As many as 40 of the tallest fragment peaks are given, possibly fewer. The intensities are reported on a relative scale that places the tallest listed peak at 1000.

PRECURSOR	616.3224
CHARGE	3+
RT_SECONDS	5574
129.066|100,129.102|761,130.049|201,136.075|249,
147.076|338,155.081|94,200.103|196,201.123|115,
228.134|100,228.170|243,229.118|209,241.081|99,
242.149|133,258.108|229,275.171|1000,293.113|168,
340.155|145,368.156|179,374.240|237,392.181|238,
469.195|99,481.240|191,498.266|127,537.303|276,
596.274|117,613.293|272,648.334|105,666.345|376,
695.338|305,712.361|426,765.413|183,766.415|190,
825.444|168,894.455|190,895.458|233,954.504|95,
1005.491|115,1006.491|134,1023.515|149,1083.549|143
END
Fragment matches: 147.076 = y1 +Q | 275.171 = y2 +K | 374.240 = y3 +V | 537.303 = y4 +Y | 666.345 = y5 +E | 765.413 = y6 +V | 894.455 = y7 +E | 129.066 = b2 +AG | 200.103 = b3 +A | 498.266 = b6 +ANL | 613.293 = b7 +D | 712.361 = b8 +V | 825.444 = b9 +I | 130.049 = y1-NH3 | 648.334 = y5-H2O | 1005.491 = y8-NH3 | 368.156 = b5-NH3 | 481.240 = b6-NH3 | 695.338 = b8-NH3 | 201.123 = LD-CO internal | 228.134 = NL internal | 228.170 = VK internal | 229.118 = LD internal | 242.149 = IQ internal | 258.108 = QE internal | 293.113 = EY internal | 392.181 = VEY internal | 136.075 = Imm-Y | 1006.491 = y8-NH3 iso1
Best match: AGAANLDVIQEVEYVKQ (prob. 99%)
Chemical formula: C81H131N21O28
Calculated monoisotopic mass: 1845.9472 Da
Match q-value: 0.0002
Observed mass: 1845.945 Da
Stretches of unproven order: A1-G2, A4-L6

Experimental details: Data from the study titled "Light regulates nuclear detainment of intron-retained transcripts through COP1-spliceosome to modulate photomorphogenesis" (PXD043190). The sample comes from Arabidopsis thaliana. Sample details: genotype: DCS2 overexpression (YFP tag); treatment: immunoprecipitation bait DCS2 (YFP tag). Proteins were proteolysed with trypsin. Fragment spectra were generated by HCD and measured on Orbitrap Fusion.